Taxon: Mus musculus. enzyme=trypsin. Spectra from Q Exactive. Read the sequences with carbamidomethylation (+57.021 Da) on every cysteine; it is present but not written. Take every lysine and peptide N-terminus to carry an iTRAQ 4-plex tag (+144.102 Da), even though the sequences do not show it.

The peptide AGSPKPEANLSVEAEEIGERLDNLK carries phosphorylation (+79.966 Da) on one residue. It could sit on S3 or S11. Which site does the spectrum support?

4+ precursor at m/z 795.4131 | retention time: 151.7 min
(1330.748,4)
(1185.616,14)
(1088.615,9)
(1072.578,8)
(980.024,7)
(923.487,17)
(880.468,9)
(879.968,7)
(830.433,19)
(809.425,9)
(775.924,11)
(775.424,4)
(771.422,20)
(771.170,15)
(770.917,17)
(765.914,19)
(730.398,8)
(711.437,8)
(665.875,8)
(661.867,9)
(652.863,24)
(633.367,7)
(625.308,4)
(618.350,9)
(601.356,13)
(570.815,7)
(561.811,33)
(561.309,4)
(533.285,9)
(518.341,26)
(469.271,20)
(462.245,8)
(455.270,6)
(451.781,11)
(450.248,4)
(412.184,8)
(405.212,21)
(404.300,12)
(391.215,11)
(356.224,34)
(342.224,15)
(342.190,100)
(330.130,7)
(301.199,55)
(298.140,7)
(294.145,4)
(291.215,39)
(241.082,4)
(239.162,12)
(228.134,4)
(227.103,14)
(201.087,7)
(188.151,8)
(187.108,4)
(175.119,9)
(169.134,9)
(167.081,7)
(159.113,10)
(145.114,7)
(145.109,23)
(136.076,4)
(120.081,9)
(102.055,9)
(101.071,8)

Supporting ion data: b5++ at 405.212, y15++ at 923.487 and y20++ at 1185.616. Fit: S3, not S11. The position is S3, as in AGS[+79.9663]PKPEANLSVEAEEIGERLDNLK.

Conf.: 99%
Assignments: imm(E) at 102.055, tag ion at 145.109, internal SV-CO at 159.113, internal SV at 187.108, a1 at 188.151, internal EA at 201.087, internal PE at 227.103, internal NL at 228.134, y1 at 291.215, internal PEA at 298.140, internal EAE at 330.130, b3-H3PO4 at 342.190, b5-H3PO4++ at 356.224, y2 at 404.300, b5++ at 405.212, internal PEAN at 412.184, y6++ at 451.781, b7-H3PO4++ at 469.271, y3 at 518.341, b9-H3PO4++ at 561.811, y9++ at 601.356, b10-H3PO4++ at 618.350, y4 at 633.367, b11-H3PO4++ at 661.867, y10++ at 665.875, b5-H3PO4 at 711.437, y11++ at 730.398, y12++ at 765.914, precursor-H3PO4++++ at 770.917, precursor-H3PO4++++ 13C at 771.170, precursor-H3PO4++++ 13C2 at 771.422, b13-H3PO4++ at 775.924, b5 at 809.425, y13++ at 830.433, y14++ at 879.968, y14++ 13C at 880.468, y15++ at 923.487, y16++ at 980.024, y18++ at 1072.578, y8 at 1088.615, y20++ at 1185.616, y10 at 1330.748